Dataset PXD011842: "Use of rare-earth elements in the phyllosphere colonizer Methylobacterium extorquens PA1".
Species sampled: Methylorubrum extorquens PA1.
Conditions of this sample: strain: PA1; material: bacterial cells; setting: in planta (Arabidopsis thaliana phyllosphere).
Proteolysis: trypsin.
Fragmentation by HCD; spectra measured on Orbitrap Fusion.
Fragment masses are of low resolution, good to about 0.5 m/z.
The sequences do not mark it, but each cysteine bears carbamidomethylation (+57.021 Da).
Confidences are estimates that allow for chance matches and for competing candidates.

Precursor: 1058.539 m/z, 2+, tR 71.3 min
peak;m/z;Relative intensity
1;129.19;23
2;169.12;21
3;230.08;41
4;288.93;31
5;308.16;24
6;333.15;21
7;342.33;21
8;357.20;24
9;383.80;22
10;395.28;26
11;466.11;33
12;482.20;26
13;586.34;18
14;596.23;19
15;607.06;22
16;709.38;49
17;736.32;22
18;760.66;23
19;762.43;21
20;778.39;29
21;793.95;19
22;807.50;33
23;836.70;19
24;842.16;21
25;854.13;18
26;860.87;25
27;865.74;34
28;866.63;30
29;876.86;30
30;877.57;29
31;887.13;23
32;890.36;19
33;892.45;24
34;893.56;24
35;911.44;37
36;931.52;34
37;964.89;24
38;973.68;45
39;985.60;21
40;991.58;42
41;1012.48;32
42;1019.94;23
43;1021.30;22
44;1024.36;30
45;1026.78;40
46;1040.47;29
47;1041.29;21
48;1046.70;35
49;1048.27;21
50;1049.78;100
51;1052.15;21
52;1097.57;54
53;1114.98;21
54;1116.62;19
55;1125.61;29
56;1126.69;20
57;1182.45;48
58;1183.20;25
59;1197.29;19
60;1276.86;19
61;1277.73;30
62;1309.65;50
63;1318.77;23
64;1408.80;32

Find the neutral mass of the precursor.
2115.063 Da. Working: subtract the proton mass 1.00728 from the m/z, then multiply by 2.

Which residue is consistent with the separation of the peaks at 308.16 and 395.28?
With a residue mass of 87.03, serine (S) matches the gap of 87.12.

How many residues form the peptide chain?
It has 21 residues.

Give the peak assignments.
y6 at 709.38 | y8 +SD at 911.44 | y10 +TL at 1125.61 | y12 +AL at 1309.65 | y13 +V at 1408.80 | y19++ at 973.68 | b3 +VAH at 308.16 | b4 +S at 395.28 | b9 at 807.50 | b11 +AL at 991.58 | p-H2O++ at 1049.78 | y10 isotope at 1126.69

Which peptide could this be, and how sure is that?
VAHSAGNAVALTLSDAFCVGR, 99%